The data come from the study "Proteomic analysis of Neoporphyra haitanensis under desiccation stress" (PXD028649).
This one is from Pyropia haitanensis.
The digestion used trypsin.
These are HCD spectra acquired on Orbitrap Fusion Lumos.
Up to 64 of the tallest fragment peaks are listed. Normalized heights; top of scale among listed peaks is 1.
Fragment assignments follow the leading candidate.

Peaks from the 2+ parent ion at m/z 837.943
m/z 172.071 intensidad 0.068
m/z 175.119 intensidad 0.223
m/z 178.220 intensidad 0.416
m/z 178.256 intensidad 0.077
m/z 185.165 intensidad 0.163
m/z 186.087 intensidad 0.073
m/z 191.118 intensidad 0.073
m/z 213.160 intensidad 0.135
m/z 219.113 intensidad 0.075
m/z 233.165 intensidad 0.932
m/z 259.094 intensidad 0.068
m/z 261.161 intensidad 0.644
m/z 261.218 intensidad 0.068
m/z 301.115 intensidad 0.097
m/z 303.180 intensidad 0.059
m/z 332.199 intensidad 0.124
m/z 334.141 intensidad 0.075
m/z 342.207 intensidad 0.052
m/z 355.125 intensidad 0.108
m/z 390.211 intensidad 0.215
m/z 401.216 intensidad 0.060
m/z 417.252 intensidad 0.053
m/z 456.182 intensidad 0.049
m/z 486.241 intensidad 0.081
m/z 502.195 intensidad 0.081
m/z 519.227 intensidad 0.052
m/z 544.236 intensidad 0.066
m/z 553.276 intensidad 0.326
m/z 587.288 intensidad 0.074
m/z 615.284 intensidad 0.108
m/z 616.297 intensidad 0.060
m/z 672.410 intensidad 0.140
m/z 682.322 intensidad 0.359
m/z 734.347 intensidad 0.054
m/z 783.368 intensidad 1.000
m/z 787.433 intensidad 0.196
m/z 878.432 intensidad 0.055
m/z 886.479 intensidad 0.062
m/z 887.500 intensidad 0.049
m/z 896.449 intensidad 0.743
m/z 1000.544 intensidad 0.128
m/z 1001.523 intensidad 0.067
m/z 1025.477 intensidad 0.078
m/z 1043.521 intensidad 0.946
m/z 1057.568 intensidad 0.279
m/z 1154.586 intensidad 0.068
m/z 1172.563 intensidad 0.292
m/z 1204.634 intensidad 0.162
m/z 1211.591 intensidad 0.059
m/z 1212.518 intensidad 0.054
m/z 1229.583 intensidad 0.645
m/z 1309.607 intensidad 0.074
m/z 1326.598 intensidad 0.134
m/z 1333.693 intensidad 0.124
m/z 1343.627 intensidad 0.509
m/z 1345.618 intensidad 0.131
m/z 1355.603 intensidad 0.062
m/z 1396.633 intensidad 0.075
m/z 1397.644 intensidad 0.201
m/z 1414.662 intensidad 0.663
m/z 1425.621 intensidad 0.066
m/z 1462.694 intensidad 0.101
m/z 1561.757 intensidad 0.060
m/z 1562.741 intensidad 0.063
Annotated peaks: 175.119 = y(1), 417.252 = y(3), 672.410 = y(6), 787.433 = y(7), 1000.544 = y(9), 1057.568 = y(10), 1204.634 = y(11), 1333.693 = y(12), 1462.694 = y(13), 1561.757 = y(14), 213.160 = b(2), 342.207 = b(3), 185.165 = a(2)
Top candidate: LVEEFGNVDAAIIER
Assignment confidence: fairly confident
Modified residues: none
Calculated monoisotopic mass: 1673.8625 Da
Explained intensity: 15%
Protein match: Uncharacterized protein (I4F81_000713, A0ACC3BJF5)
Position in protein: 353-367
Stretches of unproven order: N7-V8, A10-I12, I13-E14
Probably mixed in: LFANGEFLTEYSGAR/2 at m/z 837.91, with 261.161 = b(2), 303.180 = y(3), 332.199 = b(3), 390.211 = y(4), 553.276 = y(5), 783.368 = y(7), 896.449 = y(8), 1043.521 = y(9), 1172.563 = y(10), 1229.583 = y(11), 1343.627 = y(12), 1414.662 = y(13)